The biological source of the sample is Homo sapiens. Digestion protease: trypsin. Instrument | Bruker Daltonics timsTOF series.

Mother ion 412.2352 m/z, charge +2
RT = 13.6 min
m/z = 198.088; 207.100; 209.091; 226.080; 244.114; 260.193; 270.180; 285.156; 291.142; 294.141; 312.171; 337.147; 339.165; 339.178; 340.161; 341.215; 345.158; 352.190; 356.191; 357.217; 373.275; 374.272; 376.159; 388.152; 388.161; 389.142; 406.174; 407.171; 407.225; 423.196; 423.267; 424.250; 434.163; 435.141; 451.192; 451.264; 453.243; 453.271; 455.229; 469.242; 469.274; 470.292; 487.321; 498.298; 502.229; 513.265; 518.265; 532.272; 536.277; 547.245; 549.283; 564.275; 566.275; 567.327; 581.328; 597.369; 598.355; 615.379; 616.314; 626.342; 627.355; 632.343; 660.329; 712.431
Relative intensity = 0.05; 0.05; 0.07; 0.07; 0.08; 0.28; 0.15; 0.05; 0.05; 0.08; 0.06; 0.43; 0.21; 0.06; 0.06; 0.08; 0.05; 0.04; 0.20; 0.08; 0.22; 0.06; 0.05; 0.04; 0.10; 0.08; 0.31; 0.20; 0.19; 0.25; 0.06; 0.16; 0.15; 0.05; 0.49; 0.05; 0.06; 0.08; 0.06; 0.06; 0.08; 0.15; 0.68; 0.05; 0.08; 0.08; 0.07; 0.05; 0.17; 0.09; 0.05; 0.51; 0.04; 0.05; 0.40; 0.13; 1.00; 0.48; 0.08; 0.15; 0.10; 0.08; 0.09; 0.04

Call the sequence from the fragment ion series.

Charge 2+ and m/z 412.2352 put the neutral mass of the precursor at 822.456 Da.

The y ions, taken from the C-terminus, build up from water plus a proton (19.018):
y2 260.193: +241.175 = perhaps K + L/I (order unknown)
y3 373.275: +113.082 = L/I
y? 487.321: +114.046 = perhaps N, or G + G
y? 615.379: +128.058 = Q
y? 712.431: +97.052 = P
Step from the final y ion to the whole peptide (MH+): 111.03 = residues not identified by this step

The b series is read from the N-terminus and starts from a proton (1.007):
b2 209.091: +208.084 = perhaps A + H (order unknown)
b3 337.147: +128.056 = Q
b? 451.192: +114.045 = perhaps N, or G + G
b? 564.275: +113.083 = L/I
Delta mass, final b ion to full peptide (MH+ minus water): 241.18 = perhaps K + L/I (order unknown)

Partial sequence: [gap 111.03]PQ[gap 114.045]L[gap 241.175]. L is written for L/I.

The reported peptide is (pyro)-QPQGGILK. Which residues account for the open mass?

- (pyro)-Q: calculated 111.032, observed 111.03
- GG: calculated 114.043, observed 114.045
- LK: calculated 241.179, observed 241.175
The peptide's calculated mass is 822.460 Da.

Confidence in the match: fairly high
Peaks accounted for: y2 at 260.19 | y3 at 373.28 | y5 at 487.32 | y6 at 615.38 | y7 at 712.43 | b2 at 209.09 | b3 at 337.15 | b5 at 451.19 | b6 at 564.28 | y5-NH3 at 470.29 | y6-NH3 at 598.36 | b4-H2O at 376.16 | b5-NH3 at 434.16 | b6-NH3 at 547.25 | b7-NH3 at 660.33 | a5 at 423.20 | a6 at 536.28 | PQGG internal at 340.16 | GGIL internal at 341.22 | QGGI internal at 356.19 | PQGGI internal at 453.24